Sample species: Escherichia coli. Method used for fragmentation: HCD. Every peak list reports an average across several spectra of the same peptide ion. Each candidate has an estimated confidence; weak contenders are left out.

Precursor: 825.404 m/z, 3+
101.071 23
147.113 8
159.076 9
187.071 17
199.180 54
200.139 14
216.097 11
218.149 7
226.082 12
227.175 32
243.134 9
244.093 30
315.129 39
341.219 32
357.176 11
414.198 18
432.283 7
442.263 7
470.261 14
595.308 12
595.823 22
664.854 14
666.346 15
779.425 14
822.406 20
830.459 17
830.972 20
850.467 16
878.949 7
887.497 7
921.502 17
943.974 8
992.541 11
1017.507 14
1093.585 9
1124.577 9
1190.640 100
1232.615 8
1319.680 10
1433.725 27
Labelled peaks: 147.113 = y1 | 218.149 = y2 | 432.283 = y4 | 187.071 = b2 | 315.129 = b3 | 414.198 = b4 | 200.139 = y2-H2O | 159.076 = a2 | 101.071 = immonium Q
Matches:
  GEQVVNIGSQDM(carb)NDNVWLTLAK - 90%
Modified residues: carbamylation on M12
Elemental formula: C105H168N30O37S
Cleavages seen: 6 of 21
Protein match: L-asparaginase 2 (ansB, P00805)
Residues whose order the peaks leave open: G1-E2, V5-L18, T19-L20